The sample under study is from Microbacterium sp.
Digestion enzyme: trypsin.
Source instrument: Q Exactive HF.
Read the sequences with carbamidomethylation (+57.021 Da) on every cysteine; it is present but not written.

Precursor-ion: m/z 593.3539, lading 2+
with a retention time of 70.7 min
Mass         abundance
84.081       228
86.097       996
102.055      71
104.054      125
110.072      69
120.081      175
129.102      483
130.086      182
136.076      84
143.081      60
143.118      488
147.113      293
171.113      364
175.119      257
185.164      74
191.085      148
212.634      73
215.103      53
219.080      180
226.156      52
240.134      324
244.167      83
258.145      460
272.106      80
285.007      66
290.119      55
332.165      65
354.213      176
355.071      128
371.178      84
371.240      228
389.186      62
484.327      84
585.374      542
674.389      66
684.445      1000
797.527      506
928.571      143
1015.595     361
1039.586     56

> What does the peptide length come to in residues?
It contains 11 residues.

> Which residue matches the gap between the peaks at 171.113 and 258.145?
Observed difference: 87.032. Matching residue: serine (S). Residue mass: 87.032.

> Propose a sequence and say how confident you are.
VASMIVTLPVR
Match confidence: 0.99

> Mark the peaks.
{"y1": 175.119, "y3": 371.240, "y4": 484.327, "y5": 585.374, "y6": 684.445, "y7": 797.527, "y8": 928.571, "y9": 1015.595, "b2": 171.113, "b3": 258.145, "b4": 389.186, "y3-17": 354.213, "b3-18": 240.134, "b4-18": 371.178, "a2": 143.118, "internal-SM-28": 191.085, "internal-SM": 219.080, "internal-ASM-18": 272.106, "internal-ASM": 290.119, "internal-SMI": 332.165, "imm. L/I": 86.097, "imm. M": 104.054}

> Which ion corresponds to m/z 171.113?
The ion b2 accounts for m/z 171.113: the first 2 residues (VA), charge 1+.

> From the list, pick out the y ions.
y1, y3, y4, y5, y6, y7, y8 and y9.

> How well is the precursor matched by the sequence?
Taking 593.3548 as the calculated m/z, the error equals -1.6 ppm.